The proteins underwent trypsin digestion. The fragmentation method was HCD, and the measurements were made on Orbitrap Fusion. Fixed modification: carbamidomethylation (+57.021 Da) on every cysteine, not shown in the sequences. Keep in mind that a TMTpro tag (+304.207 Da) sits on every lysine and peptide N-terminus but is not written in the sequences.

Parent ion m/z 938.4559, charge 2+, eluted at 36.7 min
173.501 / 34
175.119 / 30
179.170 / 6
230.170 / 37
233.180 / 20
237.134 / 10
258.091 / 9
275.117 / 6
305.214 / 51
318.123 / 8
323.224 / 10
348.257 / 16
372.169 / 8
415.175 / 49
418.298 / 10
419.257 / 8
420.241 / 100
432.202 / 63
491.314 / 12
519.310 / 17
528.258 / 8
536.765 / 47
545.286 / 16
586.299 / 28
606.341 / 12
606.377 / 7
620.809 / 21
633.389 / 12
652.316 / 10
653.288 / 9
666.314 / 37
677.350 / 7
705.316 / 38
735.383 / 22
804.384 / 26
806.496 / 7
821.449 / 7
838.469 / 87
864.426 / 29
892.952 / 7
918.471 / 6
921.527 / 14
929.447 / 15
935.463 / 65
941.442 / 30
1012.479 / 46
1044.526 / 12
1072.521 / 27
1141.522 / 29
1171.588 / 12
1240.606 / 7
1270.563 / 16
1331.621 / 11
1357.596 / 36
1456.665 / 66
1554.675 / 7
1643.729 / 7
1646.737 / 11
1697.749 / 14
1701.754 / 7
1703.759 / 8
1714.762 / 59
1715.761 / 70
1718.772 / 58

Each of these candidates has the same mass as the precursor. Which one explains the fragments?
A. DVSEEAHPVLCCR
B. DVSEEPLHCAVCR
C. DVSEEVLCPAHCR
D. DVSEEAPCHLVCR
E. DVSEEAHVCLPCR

Answer: E, DVSEEAHVCLPCR.

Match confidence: high
Fragment annotation:
y1 175.119
int HV 237.134
int PC 258.091
tag ion 305.214
y2-NH3 318.123
y3-NH3 415.175
b1 420.241
y3 432.202
a2 491.314
b2 519.310
y4-NH3 528.258
b7++ 536.765
y4 545.286
b8++ 586.299
b3 606.341
b9++ 666.314
y5 705.316
b4 735.383
y6 804.384
b5 864.426
parent-H2O++ 929.447
b6 935.463
y7 941.442
y8 1012.479
a7 1044.526
b7 1072.521
y9 1141.522
b8 1171.588
y10 1270.563
b9 1331.621
y11 1357.596
y12 1456.665